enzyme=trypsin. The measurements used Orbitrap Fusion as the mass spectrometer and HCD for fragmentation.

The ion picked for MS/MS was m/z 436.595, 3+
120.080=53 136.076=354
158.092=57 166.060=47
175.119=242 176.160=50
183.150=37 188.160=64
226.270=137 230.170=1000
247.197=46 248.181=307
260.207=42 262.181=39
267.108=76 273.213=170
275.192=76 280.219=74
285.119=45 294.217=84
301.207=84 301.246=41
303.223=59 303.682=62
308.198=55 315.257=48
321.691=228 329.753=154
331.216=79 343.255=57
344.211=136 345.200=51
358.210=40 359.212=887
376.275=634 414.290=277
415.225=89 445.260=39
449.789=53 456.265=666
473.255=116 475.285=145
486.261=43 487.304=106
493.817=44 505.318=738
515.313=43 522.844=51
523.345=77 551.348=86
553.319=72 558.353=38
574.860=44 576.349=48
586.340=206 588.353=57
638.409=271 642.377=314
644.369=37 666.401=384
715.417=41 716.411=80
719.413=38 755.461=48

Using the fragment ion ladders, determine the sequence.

A precursor at m/z 436.595 with charge 3+ means a neutral mass of 1306.763 Da.

y ions, from the C-terminus, starting at water plus a proton (19.018):
y1 376.275: +357.257 = K(+229.16)
y2 505.318: +129.043 = E
y3 642.377: +137.059 = H
y4 755.461: +113.084 = L/I
The last y ion falls 552.31 short of MH+, which corresponds to a gap that fits H + W, after taking off the terminal +229.16 (order open)

The b series is read from the N-terminus and starts from a proton (1.007):
b1 359.212: +358.205 = E with the terminal +229.16
b2 456.265: +97.053 = P
b3 553.319: +97.054 = P
b4 666.401: +113.082 = L/I
Last b ion to MH+ minus water: 623.36 = a stretch that the mass alone does not identify

Calculated mass 1306.765 Da; matched peptide [+229.1629]-EPPLHEK[+229.1629]. The ladders do not distinguish L from I.

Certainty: 0.99
Labelled peaks:
230.170: tag ion
267.108: internal HE
308.198: internal PPL
321.691: y3++
331.216: a1
359.212: b1
376.275: y1
456.265: b2
475.285: y6++
487.304: y2-H2O
505.318: y2
553.319: b3
638.409: a4
642.377: y3
666.401: b4
755.461: y4